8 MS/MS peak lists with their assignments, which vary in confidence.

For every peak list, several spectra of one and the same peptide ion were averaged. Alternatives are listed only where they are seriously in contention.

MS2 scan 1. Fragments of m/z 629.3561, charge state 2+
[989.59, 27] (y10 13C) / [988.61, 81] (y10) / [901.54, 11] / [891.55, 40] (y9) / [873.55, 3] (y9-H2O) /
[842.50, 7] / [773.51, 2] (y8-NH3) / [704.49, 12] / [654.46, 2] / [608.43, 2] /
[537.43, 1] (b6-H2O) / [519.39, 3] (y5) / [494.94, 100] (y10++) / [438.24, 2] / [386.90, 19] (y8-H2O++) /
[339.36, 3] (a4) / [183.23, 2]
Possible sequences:
- VGLPTSPSTTAVK (confidence 90%)
Mods: none
Calculated monoisotopic mass: 1256.6976 Da
Residues whose order the peaks leave open: V1-L3, T5-S8, T9-K13

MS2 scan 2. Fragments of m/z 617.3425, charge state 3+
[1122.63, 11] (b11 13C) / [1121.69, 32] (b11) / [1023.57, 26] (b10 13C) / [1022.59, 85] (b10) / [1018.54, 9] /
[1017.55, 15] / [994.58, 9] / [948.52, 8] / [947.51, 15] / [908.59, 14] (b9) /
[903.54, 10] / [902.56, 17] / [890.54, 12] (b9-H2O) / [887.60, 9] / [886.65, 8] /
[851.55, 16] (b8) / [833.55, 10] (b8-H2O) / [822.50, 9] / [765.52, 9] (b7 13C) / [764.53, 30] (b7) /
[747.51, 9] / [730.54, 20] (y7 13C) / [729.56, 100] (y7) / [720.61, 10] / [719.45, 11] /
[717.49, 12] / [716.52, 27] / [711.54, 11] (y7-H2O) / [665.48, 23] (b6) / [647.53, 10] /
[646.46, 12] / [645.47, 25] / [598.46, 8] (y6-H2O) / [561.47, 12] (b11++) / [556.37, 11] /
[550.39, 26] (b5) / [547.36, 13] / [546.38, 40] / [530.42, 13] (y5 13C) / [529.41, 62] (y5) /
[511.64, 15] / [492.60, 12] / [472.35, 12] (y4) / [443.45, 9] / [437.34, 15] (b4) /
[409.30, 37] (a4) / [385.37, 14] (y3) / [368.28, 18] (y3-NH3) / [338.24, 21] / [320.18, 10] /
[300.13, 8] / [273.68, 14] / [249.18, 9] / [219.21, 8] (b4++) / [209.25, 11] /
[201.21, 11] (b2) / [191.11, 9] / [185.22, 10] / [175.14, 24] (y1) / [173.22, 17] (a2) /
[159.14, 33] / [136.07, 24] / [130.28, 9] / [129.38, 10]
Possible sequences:
- SLVHLDVSGNVLSGSPLR (confidence 99%)
Mods: none
Calculated monoisotopic mass: 1849.0058 Da
Residues whose order the peaks leave open: S1-L2, V3-H4, L12-S13, P16-L17

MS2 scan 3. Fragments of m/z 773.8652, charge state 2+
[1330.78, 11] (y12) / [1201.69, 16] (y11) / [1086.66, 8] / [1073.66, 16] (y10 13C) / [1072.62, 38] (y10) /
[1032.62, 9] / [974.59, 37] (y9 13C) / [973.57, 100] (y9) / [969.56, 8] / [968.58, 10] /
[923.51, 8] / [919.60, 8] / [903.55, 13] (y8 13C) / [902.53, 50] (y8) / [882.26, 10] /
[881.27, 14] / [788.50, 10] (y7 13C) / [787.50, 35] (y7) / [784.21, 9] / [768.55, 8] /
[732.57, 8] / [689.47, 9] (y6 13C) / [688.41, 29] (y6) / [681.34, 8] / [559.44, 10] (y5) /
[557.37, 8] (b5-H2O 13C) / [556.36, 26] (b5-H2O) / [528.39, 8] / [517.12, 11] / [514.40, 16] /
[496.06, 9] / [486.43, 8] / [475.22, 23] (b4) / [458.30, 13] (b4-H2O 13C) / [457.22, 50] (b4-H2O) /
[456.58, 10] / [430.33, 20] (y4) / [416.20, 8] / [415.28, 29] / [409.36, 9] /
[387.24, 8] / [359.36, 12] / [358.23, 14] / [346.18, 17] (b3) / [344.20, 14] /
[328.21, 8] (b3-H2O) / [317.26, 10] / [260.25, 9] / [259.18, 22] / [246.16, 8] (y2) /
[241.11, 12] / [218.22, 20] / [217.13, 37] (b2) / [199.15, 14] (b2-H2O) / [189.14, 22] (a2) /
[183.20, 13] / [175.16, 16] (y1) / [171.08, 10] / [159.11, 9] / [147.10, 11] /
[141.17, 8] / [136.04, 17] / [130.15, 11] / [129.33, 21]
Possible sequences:
- SEEEVADVEEAIAR (confidence 99%)
Mods: none
Calculated monoisotopic mass: 1545.7158 Da
Residues whose order the peaks leave open: S1-E2, A11-I12

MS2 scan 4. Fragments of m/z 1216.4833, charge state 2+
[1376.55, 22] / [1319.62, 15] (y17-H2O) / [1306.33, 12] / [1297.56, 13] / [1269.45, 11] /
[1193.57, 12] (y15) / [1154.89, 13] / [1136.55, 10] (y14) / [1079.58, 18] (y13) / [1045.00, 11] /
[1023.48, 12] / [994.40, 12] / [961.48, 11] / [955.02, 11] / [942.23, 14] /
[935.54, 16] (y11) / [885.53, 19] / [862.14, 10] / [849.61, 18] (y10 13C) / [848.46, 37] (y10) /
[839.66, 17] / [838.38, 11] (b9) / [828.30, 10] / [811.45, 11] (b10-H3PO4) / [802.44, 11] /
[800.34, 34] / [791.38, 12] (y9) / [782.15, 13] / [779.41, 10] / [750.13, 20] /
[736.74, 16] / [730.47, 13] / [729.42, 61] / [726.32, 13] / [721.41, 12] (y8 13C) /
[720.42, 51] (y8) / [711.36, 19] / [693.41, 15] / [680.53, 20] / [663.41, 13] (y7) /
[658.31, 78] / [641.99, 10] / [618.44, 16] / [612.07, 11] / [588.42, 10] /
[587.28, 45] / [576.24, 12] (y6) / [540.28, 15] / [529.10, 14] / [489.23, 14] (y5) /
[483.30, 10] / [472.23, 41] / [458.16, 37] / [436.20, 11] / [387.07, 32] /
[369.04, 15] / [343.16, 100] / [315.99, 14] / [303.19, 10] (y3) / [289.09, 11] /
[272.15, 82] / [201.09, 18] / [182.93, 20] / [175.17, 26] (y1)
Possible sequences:
- S(+79.97)AAAEDAAAAEGGSGGGSSGAGSSEGGAR (confidence 98%)
Mods: phosphorylation on S1
Calculated monoisotopic mass: 2430.9521 Da
Residues whose order the peaks leave open: S1-A9, A10-S14, G17-S18, E25-G26, G27-A28

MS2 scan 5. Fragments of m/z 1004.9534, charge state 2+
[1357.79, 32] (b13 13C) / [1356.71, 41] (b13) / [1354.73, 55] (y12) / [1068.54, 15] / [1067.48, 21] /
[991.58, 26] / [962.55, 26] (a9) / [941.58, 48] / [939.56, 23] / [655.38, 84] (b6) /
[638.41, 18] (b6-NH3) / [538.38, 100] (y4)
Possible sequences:
- RNPGDDTYAPGPDDTVYR (confidence 60%)

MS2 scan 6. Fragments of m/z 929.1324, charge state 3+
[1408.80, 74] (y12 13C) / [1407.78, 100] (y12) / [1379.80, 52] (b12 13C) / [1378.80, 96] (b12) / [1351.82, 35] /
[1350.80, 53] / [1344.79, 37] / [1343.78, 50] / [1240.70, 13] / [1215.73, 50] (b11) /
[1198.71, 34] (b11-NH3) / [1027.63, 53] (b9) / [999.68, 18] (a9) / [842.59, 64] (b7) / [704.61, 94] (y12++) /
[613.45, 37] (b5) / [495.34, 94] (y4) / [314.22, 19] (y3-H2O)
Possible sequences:
- RIIETTQGQSTYPADQQM(+15.99)LIYQGK (confidence 90%)
Mods: oxidation on M18
Calculated monoisotopic mass: 2784.3752 Da
Residues whose order the peaks leave open: R1-T5, T6-Q7, G8-Q9, S10-T11, P13-I20, Y21-K24

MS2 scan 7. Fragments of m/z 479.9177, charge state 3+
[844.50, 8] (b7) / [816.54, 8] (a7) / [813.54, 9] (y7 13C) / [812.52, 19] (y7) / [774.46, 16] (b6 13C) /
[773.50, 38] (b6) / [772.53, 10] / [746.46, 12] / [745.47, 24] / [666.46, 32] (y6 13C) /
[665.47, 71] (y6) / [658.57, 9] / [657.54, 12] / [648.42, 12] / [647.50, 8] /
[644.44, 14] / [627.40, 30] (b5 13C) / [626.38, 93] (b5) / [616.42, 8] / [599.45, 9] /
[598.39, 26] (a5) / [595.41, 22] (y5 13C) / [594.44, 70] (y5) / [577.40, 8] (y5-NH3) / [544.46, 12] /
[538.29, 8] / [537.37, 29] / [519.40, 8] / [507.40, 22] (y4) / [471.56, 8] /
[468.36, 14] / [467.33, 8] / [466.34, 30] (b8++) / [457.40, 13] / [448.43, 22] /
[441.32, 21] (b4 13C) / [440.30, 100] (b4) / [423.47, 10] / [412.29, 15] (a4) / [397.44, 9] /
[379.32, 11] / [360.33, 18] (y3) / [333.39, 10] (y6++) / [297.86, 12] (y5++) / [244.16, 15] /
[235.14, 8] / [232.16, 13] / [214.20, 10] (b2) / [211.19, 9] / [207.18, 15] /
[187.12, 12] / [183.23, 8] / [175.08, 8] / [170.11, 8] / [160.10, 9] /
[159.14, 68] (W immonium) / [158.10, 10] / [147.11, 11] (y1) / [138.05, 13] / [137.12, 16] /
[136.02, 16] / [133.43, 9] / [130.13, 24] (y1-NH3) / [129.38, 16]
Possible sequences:
- RGPEWFASFGRK (confidence 99%)
Mods: none
Calculated monoisotopic mass: 1436.7313 Da
Residues whose order the peaks leave open: R1-G2, P3-E4, G10-R11

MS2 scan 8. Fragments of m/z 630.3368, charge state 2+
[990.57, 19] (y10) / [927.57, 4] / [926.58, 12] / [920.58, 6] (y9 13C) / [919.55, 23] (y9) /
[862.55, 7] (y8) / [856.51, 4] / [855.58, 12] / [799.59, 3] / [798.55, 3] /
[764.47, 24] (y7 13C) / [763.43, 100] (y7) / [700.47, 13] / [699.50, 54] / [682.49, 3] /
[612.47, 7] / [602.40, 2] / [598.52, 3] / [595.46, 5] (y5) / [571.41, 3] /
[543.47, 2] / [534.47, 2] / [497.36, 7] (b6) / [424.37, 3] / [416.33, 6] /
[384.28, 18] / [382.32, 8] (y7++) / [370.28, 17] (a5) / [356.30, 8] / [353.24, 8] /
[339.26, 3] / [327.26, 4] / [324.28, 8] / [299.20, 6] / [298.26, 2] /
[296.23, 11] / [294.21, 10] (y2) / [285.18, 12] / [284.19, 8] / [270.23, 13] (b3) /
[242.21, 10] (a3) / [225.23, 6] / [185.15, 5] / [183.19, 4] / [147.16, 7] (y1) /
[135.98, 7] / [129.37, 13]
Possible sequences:
- VGIAGVPADSVM(+15.99)K (confidence 99%)
Mods: oxidation on M12
Calculated monoisotopic mass: 1258.6591 Da
Residues whose order the peaks leave open: V1-I3, P7-A8, D9-V11

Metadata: The biological material was derived from Zea mays. Acquired with HCD fragmentation. The fragment scans are low resolution (about ±0.5 m/z).